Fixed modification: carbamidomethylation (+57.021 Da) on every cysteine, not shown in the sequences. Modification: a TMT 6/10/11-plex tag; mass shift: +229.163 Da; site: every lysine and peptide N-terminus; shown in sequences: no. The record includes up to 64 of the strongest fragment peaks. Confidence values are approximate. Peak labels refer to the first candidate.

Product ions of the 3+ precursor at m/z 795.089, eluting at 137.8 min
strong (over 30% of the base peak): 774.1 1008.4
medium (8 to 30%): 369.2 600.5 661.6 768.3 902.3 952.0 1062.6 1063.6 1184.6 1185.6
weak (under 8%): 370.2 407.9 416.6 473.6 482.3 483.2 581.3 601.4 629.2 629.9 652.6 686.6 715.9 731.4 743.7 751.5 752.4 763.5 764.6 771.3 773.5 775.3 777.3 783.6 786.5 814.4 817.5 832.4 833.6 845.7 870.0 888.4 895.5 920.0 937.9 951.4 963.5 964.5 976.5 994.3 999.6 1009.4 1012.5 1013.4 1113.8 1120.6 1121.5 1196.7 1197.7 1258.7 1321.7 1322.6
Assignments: b17++ (1008.4), y3 (369.2), b9++ or b4 (600.5), y12++ (661.6), b8 (1062.6), b15++ (902.3), b8 M+1 (1063.6), y11 (1184.6), y11 M+1 (1185.6), b7 (963.5), y4 (482.3), y7 (751.5), b7 M+1 (964.5), b6 (832.4), y3 M+1 (370.2), b6-H2O (814.4), y9 (1012.5), y12 (1321.7), b5 (731.4), b6 M+1 (833.6)
Peptide call: TIGVMTMVHGDNM(ox)GLVLPPR (confident)
Backbone bonds with an ion: 10 of 19
Source protein: Bifunctional glutamate/proline--tRNA ligase (EPRS1, P07814)
Location: 1279-1298
Observed mass: 2382.245 Da
Stretches of unproven order: T1-M5, G10-D11, N12-M13, G14-L15, P18-R20

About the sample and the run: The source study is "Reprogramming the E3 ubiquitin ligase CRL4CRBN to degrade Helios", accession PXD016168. organism=Homo sapiens. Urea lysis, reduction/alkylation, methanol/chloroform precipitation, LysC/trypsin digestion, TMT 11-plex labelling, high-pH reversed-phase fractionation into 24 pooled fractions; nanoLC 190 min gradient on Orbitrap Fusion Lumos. Digestion enzyme: trypsin. The measurements used Orbitrap Fusion Lumos as the mass spectrometer and CID for fragmentation. MS2 resolution: low (0.5 m/z tolerance).